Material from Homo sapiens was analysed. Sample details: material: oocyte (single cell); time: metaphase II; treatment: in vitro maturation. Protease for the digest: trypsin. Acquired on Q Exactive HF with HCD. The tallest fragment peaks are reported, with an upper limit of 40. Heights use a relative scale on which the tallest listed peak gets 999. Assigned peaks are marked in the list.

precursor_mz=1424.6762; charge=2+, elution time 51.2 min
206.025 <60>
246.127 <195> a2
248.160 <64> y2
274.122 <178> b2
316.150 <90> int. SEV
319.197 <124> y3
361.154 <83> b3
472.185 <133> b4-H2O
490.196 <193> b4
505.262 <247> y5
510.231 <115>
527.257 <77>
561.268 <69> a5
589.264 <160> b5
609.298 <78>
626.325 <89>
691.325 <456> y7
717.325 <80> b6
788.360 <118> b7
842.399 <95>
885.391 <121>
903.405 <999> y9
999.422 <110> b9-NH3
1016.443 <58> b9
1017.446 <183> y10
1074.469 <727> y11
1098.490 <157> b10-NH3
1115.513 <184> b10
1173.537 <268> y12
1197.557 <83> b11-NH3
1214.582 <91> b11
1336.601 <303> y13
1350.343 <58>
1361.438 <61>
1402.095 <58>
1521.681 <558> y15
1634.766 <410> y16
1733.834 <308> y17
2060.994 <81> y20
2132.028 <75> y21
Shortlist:
#1 C(+57.02)ISEVQANNVVLGQYVGNPDGEGEATK (0.99)
PTMs: carbamidomethylation on C1
Molecular formula: C119H190N34O45S
Precursor mass error: +1.2 ppm
Share of listed intensity explained: 89%
Bonds covered: 19 of 26
From protein: Glucose-6-phosphate 1-dehydrogenase (G6PD, P11413)
Protein positions: 294-320
Protein's organism: Homo sapiens